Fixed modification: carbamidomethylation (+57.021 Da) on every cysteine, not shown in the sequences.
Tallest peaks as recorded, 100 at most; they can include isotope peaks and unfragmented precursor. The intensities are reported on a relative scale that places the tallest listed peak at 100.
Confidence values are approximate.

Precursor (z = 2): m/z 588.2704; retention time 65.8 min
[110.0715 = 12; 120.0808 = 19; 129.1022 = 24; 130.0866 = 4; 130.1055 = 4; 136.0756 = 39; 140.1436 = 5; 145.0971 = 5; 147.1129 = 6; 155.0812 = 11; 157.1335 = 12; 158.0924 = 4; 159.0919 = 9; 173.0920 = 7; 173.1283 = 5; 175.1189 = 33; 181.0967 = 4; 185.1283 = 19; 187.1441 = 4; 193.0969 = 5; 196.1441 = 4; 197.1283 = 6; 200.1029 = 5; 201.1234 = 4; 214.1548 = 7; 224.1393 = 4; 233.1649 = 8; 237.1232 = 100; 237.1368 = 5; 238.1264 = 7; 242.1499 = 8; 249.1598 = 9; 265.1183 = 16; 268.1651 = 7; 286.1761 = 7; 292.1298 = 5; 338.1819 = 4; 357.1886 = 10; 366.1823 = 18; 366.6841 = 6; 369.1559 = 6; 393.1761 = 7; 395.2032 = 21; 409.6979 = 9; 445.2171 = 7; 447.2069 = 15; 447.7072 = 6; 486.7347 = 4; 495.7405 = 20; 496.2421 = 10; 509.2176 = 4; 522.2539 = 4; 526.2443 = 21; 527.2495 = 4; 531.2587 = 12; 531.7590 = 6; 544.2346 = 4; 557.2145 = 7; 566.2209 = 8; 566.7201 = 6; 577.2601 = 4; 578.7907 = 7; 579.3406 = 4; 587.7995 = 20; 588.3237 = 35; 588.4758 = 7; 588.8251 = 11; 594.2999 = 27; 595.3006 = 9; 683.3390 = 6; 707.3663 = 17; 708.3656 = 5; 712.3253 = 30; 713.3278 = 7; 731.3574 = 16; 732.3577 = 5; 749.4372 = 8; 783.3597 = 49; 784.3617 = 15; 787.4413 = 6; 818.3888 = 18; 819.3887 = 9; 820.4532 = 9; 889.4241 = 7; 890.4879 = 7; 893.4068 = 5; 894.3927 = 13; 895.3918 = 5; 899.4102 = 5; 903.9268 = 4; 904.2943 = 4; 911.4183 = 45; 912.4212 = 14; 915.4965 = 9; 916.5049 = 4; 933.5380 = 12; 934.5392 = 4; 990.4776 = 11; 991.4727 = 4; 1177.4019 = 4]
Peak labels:
- imm(Y), 136.0756
- y1-17, 158.0924
- imm(W), 159.0919
- y1, 175.1189
- a2, 237.1232
- a2 M+1, 238.1264
- b2, 265.1183
- y2, 338.1819
- b3, 393.1761
- y3, 395.2032
- y4-17, 509.2176
- y4, 526.2443
- y4 M+1, 527.2495
- y5, 712.3253
- y5 M+1, 713.3278
- y6, 783.3597
- y6 M+1, 784.3617
- y7-17, 894.3927
- y7-17 M+1, 895.3918
- y7, 911.4183
- y7 M+1, 912.4212
Proposed peptides:
  TYQAWMGYR (0.99)
Chemical formula: C54H74N14O14S
Theoretical neutral mass: 1174.5230 Da
Mass error: +2.8 ppm
Backbone bonds with an ion: 7 of 8
Protein match: ATP-dependent RNA helicase (A0A0F7SMH9)
Residues: 963-971
Taxon: Phaffia rhodozyma
Measured neutral mass: 1174.526 Da
Stretches of unproven order: T1-Y2

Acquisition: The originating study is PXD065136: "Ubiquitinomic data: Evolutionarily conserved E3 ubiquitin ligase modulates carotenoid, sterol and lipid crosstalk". The origin of the sample is Phaffia rhodozyma. Proteins were extracted from 12 h cultures in urea buffer, alkylated with iodoacetamide, digested with trypsin and desalted on C18. K-ε-GG peptides were enriched by antibody. Analysis used nanoLC C18 on a Q Exactive HF-X in positive mode, DDA top20 with HCD. Experimental condition: strain: CBS 6938; material: cells; time: 12 h culture; extract: K-ε-GG ubiquitin remnant peptide enrichment. For digestion, trypsin was used. Fragmentation by HCD; spectra measured on Q Exactive HF-X.